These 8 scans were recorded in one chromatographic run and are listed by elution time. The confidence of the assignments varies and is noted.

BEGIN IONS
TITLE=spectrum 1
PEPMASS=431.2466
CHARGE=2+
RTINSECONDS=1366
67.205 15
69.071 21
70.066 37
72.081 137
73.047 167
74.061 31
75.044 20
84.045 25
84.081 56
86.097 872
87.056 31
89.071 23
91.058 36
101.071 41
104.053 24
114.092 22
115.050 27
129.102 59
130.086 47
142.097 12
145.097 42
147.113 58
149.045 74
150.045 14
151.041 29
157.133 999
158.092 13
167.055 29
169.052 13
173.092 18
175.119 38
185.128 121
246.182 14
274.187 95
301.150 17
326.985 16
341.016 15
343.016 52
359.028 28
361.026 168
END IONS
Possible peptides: {"AITAQMVK": "90%"}
Intensity explained: 72%
Protein's organism: Priestia megaterium
Neutral mass: 860.479 Da
Fragment annotation:
72.08 immonium V
74.06 immonium T
84.05 immonium Q-NH3
84.08 immonium K-NH3
86.10 immonium L/I
101.07 immonium Q
104.05 immonium M
129.10 y1-H2O
130.09 y1-NH3
145.10 internal-TA-CO
147.11 y1
157.13 a2
173.09 internal-TA
185.13 b2
246.18 y2
301.15 internal-TAQ

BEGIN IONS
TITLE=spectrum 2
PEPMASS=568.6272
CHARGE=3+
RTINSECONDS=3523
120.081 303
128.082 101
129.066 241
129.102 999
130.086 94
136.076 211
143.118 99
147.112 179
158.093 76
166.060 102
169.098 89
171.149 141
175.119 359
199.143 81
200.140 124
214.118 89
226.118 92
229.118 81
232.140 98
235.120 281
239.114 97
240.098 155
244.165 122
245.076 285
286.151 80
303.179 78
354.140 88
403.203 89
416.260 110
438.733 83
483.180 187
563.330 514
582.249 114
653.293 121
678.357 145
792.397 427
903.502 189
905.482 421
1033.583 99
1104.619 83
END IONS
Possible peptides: {"QQDEVAKLNDFIQR": "99%"}
Intensity explained: 54%
Protein's organism: Priestia megaterium
Neutral mass: 1702.860 Da
Fragment annotation:
120.08 immonium F
158.09 y1-NH3
175.12 y1
200.14 internal-AK
229.12 internal-EV
239.11 b2-H2O
240.10 b2-NH3
245.08 internal-DE
286.15 y2-NH3
303.18 y2
354.14 b3-H2O
416.26 y3
483.18 b4-H2O
563.33 y4
582.25 b5-H2O
653.29 b6-H2O
678.36 y5
792.40 y6
905.48 y7
1033.58 y8
1104.62 y9

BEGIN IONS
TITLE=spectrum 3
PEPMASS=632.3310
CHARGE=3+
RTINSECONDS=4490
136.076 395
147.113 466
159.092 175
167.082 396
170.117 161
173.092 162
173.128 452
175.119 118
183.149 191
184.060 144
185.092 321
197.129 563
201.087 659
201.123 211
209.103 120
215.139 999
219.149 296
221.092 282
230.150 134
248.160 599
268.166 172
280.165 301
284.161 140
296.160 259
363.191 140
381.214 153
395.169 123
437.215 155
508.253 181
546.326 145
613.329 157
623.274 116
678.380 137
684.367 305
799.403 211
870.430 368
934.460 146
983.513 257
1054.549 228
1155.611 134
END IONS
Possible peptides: {"EIAEPSLTALADAHIDTK": "98%"}
Intensity explained: 64%
Protein's organism: Priestia megaterium
Neutral mass: 1893.971 Da
Fragment annotation:
147.11 y1
167.08 internal-PS-H2O
173.09 y3-H2O(2+)
173.13 internal-SL-CO
185.09 internal-PS
201.09 internal-AE
201.12 internal-SL
209.10 internal-AH
215.14 a2
230.15 y2-H2O
248.16 y2
296.16 b3-H2O
363.19 y3
395.17 internal-ADAH
437.22 internal-DAHI
613.33 y5
684.37 y6
799.40 y7
870.43 y8
983.51 y9
1054.55 y10
1155.61 y11

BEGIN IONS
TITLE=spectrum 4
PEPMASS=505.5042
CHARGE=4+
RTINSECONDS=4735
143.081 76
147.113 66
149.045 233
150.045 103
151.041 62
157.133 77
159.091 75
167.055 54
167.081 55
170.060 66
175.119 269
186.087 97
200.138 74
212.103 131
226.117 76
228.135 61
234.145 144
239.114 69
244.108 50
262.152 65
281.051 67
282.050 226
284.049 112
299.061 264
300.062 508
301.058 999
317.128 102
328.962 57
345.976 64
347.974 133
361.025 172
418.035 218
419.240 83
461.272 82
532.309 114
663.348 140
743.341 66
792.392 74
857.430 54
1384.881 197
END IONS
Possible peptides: {"AGNKGWEAAASAIEMANLSK": "90%"}
Intensity explained: 14%
Protein's organism: Priestia megaterium
Neutral mass: 2017.988 Da
Fragment annotation:
147.11 y1
159.09 immonium W
234.15 y2
461.27 y4
532.31 y5
663.35 y6
743.34 b7
792.39 y7

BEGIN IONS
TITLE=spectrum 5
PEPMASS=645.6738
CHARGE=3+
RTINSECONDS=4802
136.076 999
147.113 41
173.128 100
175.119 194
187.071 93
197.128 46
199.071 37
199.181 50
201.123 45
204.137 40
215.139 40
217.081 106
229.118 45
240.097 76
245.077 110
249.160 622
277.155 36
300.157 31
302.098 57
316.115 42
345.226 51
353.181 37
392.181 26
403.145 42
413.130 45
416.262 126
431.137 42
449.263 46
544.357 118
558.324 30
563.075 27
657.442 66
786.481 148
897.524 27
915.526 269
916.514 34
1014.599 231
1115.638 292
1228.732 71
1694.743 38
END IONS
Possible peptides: {"YLDEGELTVEELKAGIR": "99%"}
Intensity explained: 89%
Protein's organism: Priestia megaterium
Neutral mass: 1934.000 Da
Fragment annotation:
136.08 immonium Y
173.13 internal-TV-CO
175.12 y1
187.07 internal-EG
197.13 internal-LT-H2O
201.12 internal-TV
215.14 internal-LT
217.08 internal-DE-CO
229.12 internal-LD
245.08 internal-DE
249.16 a2
277.16 b2
300.16 internal-GEL
302.10 internal-DEG
316.12 internal-EGE
345.23 y3
392.18 b3
416.26 y4
449.26 y8-H2O(2+)
544.36 y5
558.32 y10(2+)
657.44 y6
786.48 y7
897.52 y8-H2O
915.53 y8
1014.60 y9
1115.64 y10
1228.73 y11

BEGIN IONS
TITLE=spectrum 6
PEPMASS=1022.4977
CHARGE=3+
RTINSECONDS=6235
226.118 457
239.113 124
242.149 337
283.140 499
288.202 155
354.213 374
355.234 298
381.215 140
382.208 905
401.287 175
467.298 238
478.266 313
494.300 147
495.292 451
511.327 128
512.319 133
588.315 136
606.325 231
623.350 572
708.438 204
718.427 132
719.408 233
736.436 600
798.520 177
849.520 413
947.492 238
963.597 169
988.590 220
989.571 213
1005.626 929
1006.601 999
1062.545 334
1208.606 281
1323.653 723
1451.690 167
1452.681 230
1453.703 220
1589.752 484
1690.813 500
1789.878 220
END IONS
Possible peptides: {"DIPTFNNLQAYVTHENFNSFYYVIR": "60%"}
Neutral mass: 3064.471 Da
Fragment annotation:
288.20 y2
947.49 y7
1208.61 y9
1451.69 y11
1452.68 y11 M+1

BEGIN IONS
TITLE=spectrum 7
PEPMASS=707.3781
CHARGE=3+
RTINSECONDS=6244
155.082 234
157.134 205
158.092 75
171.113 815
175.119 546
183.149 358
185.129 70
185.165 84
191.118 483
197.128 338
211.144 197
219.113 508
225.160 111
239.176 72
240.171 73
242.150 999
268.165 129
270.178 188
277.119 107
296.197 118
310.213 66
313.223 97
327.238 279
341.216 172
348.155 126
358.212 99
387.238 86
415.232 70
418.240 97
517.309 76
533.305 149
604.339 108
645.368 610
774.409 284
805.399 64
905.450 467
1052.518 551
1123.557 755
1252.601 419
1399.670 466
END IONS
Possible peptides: {"LGAIVGPLFEAFMEGAVKDR": "99%"}
Intensity explained: 84%
Protein's organism: Priestia megaterium
Neutral mass: 2119.112 Da
Fragment annotation:
155.08 internal-GP
157.13 internal-AI-CO
158.09 y1-NH3
171.11 b2
175.12 y1
183.15 internal-PL-CO
185.13 internal-AI
191.12 internal-AF-CO
211.14 internal-PL
219.11 internal-AF
242.15 b3
268.17 internal-GPL
277.12 internal-FE
341.22 internal-GAIV
348.16 internal-FEA
358.21 internal-PLF
415.23 internal-GPLF
418.24 y3
517.31 y4
645.37 y6
774.41 y7
805.40 y14(2+)
905.45 y8
1052.52 y9
1123.56 y10
1252.60 y11
1399.67 y12

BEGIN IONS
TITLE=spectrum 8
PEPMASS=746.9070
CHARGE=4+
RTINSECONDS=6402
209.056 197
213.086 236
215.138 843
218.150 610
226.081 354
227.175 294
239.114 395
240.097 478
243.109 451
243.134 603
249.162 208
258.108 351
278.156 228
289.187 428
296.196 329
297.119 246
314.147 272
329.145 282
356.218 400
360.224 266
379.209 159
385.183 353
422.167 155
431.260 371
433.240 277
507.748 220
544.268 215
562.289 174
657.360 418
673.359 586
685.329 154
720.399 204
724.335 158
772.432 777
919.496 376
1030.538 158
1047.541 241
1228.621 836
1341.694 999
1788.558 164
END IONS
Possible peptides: {"ITVGTKEQNEQIIELLQQFVNQAAAKA": "90%"}
Intensity explained: 69%
Protein's organism: Priestia megaterium
Neutral mass: 2983.599 Da
Fragment annotation:
215.14 b2
218.15 y2
227.18 internal-II
240.10 internal-EQ-H2O
243.11 internal-QN
243.13 internal-IE
258.11 internal-EQ
289.19 y3
296.20 b3-H2O
314.15 internal-NQA
356.22 internal-IIE
360.22 y4
385.18 internal-NQAA
431.26 y5
673.36 y7
772.43 y8
919.50 y9
1030.54 y10-NH3
1047.54 y10
1228.62 b11
1341.69 b12

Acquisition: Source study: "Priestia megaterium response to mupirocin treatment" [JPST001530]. Source species: Priestia megaterium NBRC 15308 = ATCC 14581. The study examines the expression of two isoleucyl-tRNA synthetase genes (ileS1, constitutive; ileS2, stress-induced and conferring mupirocin resistance) in Priestia megaterium. Cells were grown under control conditions and with mupirocin, and their proteomes were analysed. Proteomic analysis of Priestia megaterium cells on a Q Exactive mass spectrometer. The sample: strain: NBRC 15308 (ATCC 14581). The enzyme used for digestion was trypsin. The instrument used was Q Exactive.